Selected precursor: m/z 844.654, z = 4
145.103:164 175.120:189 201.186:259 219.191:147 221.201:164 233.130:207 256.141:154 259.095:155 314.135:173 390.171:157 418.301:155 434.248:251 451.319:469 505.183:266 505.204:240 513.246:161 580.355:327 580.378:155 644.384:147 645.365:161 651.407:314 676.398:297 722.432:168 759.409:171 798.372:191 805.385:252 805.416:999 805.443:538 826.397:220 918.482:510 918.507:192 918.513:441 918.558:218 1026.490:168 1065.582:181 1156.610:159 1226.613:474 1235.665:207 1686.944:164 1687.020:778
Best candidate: [+304.2054]-ELEELFSTAPESPWTGAPYEDAAEK[+304.2054]
Estimated confidence: probable, 90%
Close rivals: none found
Matched intensity: 42%
Backbone bonds with an ion: 11 of 24
Observed mass: 3374.587 Da
Order taken from the database: L2-E3, S7-A9, P10-A17, P18-D21
Fragment ions:
145.103 164 n/a
175.120 189 n/a
201.186 259 n/a
219.191 147 n/a
221.201 164 n/a
233.130 207 n/a
256.141 154 n/a
259.095 155 n/a
314.135 173 int PES
390.171 157 int PYE
418.301 155 n/a
434.248 251 b1
451.319 469 y1
505.183 266 n/a
505.204 240 n/a
513.246 161 int PWTGA
580.355 327 y2
580.378 155 n/a
644.384 147 n/a
645.365 161 n/a
651.407 314 y3
676.398 297 b3
722.432 168 y4
759.409 171 n/a
798.372 191 n/a
805.385 252 n/a
805.416 999 b4
805.443 538 n/a
826.397 220 n/a
918.482 510 n/a
918.507 192 b5
918.513 441 n/a
918.558 218 n/a
1026.490 168 y16^2
1065.582 181 b6
1156.610 159 n/a
1226.613 474 y8
1235.665 207 b8-H2O
1686.944 164 n/a
1687.020 778 n/a

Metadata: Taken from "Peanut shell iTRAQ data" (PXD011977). Derived from Arachis hypogaea. Conditions of this sample: run type: fraction series; material: shell; extract: high-pH reversed-phase peptide fraction; itraq channels: mixed treatment conditions. The proteins were cleaved with trypsin. Data were collected on TripleTOF 5600.